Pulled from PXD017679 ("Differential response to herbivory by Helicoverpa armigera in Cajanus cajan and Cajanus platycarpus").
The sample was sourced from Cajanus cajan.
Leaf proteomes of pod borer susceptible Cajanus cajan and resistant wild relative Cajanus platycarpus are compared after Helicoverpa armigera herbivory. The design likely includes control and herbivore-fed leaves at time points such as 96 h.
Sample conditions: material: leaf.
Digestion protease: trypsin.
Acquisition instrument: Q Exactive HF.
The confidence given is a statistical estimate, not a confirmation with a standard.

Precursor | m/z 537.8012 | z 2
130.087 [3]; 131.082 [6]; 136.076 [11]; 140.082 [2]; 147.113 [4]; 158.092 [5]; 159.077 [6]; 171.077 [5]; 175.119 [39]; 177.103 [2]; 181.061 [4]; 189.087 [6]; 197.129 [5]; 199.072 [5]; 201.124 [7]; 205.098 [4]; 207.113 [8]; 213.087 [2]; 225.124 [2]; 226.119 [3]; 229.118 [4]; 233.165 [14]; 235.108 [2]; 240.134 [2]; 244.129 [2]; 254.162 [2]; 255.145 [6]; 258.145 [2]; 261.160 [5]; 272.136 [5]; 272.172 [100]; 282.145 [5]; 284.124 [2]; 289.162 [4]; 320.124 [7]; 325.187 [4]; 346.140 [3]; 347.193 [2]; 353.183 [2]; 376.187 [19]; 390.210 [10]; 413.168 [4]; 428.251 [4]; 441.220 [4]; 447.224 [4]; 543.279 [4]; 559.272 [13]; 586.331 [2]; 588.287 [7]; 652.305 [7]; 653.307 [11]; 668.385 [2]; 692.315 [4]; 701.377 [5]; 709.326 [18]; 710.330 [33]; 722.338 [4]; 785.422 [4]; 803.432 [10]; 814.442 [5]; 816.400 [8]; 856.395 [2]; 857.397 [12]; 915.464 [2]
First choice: FLDLAKDPR
Certainty: near certain
Modified residues: none | Precursor error: +0.8 ppm | Cleavages seen: 5 of 8 | Protein's organism: Cajanus cajan | Observed mass: 1073.588 Da
Peak annotations: {"y1-NH3+": 158.092, "y1+": 175.119, "LD-CO internal": 201.124, "DP internal": 213.087, "LD internal": 229.118, "a2+": 233.165, "KD internal": 244.129, "y2-H2O+": 254.162, "y2-NH3+": 255.145, "b2+": 261.160, "y2+": 272.172, "b3+": 376.187, "DLAK internal": 428.251, "y5+": 586.331, "b7-H2O+": 785.422, "b7+": 803.432, "y7+": 814.442}